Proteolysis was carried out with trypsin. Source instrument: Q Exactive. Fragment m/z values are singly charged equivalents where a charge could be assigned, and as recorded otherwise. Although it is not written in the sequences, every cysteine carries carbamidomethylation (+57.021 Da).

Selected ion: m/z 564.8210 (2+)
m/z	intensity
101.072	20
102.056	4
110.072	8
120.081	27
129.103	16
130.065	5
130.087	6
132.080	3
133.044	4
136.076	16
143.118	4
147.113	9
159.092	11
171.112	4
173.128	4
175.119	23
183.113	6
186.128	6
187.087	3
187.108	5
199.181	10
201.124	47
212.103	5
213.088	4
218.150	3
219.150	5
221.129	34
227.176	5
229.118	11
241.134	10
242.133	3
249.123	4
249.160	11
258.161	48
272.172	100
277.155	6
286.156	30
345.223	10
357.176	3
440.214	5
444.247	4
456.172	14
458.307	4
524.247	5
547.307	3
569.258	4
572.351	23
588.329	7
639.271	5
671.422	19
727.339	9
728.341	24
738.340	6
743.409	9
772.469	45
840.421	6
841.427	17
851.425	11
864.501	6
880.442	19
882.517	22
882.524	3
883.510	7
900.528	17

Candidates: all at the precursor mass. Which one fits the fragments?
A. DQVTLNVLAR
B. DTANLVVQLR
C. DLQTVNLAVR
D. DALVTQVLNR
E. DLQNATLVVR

C; DLQTVNLAVR.

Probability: 99%
Annotation:
101.072	Imm-Q
175.119	y1
201.124	a2
229.118	b2
345.223	y3
357.176	b3
440.214	b4-H2O
458.307	y4
572.351	y5
671.422	y6
772.469	y7
882.517	y8-H2O
883.510	y8-NH3
900.528	y8